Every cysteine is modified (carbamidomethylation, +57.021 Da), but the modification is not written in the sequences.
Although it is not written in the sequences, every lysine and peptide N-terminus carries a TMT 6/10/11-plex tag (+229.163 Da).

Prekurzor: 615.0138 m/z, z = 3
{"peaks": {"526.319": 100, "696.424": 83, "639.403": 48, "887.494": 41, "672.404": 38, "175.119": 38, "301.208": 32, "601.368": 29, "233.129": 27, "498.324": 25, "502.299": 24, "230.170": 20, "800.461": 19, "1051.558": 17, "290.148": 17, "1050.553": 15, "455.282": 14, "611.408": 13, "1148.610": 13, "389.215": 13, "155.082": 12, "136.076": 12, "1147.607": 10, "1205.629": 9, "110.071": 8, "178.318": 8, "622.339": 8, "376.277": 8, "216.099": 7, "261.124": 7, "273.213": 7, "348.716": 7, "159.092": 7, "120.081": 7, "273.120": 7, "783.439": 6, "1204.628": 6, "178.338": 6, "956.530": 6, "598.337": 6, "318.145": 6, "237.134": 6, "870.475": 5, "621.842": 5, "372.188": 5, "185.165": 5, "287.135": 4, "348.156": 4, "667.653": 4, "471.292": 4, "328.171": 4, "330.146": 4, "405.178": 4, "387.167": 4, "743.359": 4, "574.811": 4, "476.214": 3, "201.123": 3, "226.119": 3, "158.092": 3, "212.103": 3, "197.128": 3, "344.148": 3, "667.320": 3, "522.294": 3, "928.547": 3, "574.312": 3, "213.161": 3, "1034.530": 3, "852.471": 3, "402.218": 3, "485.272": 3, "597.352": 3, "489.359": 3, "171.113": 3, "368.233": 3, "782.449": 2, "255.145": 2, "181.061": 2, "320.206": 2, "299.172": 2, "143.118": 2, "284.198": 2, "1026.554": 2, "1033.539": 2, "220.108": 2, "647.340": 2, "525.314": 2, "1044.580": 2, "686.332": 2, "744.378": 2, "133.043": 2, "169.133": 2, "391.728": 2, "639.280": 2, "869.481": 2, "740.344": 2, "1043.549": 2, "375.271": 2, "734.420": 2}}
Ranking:
1) APGAIGPYSQAVLVDR (confidence 99%)
Elemental formula: C80[13C]4H136N21[15N]O24
Monoisotopic mass: 1842.0202 Da
Share of listed intensity explained: 81%
Cleavages seen: 14 of 15
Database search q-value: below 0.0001
Protein: 2-iminobutanoate/2-iminopropanoate deaminase (RIDA, P52758)
Position in protein: 14-29
Peak labels: 175.119 = y1, 290.148 = y2, 389.215 = y3, 502.299 = y4, 601.368 = y5, 672.404 = y6, 800.461 = y7, 887.494 = y8, 1050.553 = y9, 1147.607 = y10, 574.312 = y10^2+, 1204.628 = y11, 301.208 = b1, 455.282 = b3, 526.319 = b4, 639.403 = b5, 696.424 = b6, 158.092 = y1-NH3, 273.120 = y2-NH3, 372.188 = y3-NH3, 485.272 = y4-NH3, 782.449 = y7-H2O, 783.439 = y7-NH3, 391.728 = y7-H2O^2+, 869.481 = y8-H2O, 870.475 = y8-NH3, 1033.539 = y9-NH3, 273.213 = a1, 498.324 = a4, 611.408 = a5, 143.118 = int(IG-CO), 155.082 = int(PG), 171.113 = int(IG), 185.165 = int(VL-CO), 213.161 = int(VL), 216.099 = int(SQ), 226.119 = int(PGA), 233.129 = int(PY-CO), 261.124 = int(PY), 284.198 = int(AVL), 287.135 = int(SQA), 299.172 = int(QAV), 318.145 = int(GPY), 330.146 = int(PYS-H2O), 348.156 = int(PYS), 405.178 = int(GPYS), 476.214 = int(PYSQ), 136.076 = Y immonium, 230.170 = whole tag, 574.811 = y10^2+ 13C, 1051.558 = y9 13C, 1148.610 = y10 13C

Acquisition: The sample was taken from Homo sapiens. Digestion protease: trypsin. Fragment spectra were generated by HCD and measured on Orbitrap Fusion Lumos.